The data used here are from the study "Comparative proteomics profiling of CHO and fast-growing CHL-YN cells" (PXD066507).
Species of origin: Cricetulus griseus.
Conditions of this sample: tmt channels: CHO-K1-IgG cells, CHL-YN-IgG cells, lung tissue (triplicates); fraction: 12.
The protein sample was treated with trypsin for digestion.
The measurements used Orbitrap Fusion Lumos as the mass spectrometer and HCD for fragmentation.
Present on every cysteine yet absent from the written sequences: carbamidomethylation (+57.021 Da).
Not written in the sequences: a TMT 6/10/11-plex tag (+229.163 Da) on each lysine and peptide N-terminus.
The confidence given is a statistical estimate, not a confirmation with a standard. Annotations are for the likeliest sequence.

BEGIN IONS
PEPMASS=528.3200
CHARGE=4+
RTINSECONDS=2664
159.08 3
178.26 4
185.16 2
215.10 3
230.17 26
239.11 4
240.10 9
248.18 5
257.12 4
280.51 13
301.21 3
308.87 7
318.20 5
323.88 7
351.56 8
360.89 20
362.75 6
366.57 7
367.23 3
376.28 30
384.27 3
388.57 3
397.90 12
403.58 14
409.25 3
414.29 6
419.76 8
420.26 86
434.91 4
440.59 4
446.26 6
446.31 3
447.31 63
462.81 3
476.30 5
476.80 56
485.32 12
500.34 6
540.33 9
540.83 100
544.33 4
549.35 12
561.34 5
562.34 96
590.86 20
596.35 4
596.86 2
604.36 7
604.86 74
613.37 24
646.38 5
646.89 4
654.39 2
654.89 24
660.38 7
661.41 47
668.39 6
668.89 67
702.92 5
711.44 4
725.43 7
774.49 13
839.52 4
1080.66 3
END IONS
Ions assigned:
376.28 y1
447.31 y2
562.34 y3
661.41 y4
774.49 y5
367.23 b1
362.75 b2^2
839.52 b3
420.26 b3^2
280.51 b3^3
476.80 b4^2
318.20 b4^3
1080.66 b5
540.83 b5^2
360.89 b5^3
604.86 b6^2
403.58 b6^3
668.89 b7^2
446.26 b7^3
725.43 b8^2
544.33 y3-18
596.35 b6-17^2
660.38 b7-17^2
215.10 VD internal
257.12 QQ internal
230.17 tag ion
Interpretation: HKDLQQQLVDAK
Probability correct: 99%
Mods: only the fixed ones | Elemental formula: C85[13C]12H163N22[15N]3O26 | Monoisotopic mass: 2109.2515 Da | Mass error: -0.3 ppm | Share of listed intensity explained: 75% | Protein match: Alpha-taxilin (Txlna, G3H949) | Species: Cricetulus griseus | Neutral mass: 2109.251 Da | Order not shown by the fragments: none